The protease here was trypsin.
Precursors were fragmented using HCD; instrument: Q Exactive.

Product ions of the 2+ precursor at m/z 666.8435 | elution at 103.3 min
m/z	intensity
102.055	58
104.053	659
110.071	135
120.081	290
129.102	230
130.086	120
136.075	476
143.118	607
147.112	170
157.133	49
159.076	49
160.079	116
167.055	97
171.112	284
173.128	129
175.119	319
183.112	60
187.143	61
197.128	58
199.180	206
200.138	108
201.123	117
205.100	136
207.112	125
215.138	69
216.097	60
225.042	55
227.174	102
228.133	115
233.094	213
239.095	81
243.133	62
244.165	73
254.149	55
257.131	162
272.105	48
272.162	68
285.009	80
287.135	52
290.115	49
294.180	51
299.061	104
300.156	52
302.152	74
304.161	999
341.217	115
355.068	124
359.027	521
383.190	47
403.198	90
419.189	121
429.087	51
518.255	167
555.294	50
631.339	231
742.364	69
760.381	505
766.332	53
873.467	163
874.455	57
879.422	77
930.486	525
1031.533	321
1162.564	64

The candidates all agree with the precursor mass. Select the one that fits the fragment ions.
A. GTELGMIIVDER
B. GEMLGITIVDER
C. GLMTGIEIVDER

Choice C (GLMTGIEIVDER). Matched b and y ions per candidate: 6 for A, 5 for B and 13 for C.

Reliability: very strong, 99%
Peak assignments: 102.055 is imm(E); 104.053 is imm(M); 143.118 is a2; 159.076 is TG internal; 171.112 is b2; 175.119 is y1; 205.100 is MT-28 internal; 215.138 is IE-28 internal; 233.094 is MT internal; 243.133 is IE internal; 254.149 is TGI-18 internal; 272.105 is MTG-18 internal; 272.162 is TGI internal; 287.135 is y2-17; 290.115 is MTG internal; 300.156 is GIE internal; 302.152 is b3; 304.161 is y2; 403.198 is b4; 419.189 is y3; 518.255 is y4; 555.294 is b6-18; 631.339 is y5; 742.364 is y6-18; 760.381 is y6; 873.467 is y7; 930.486 is y8; 1031.533 is y9; 1162.564 is y10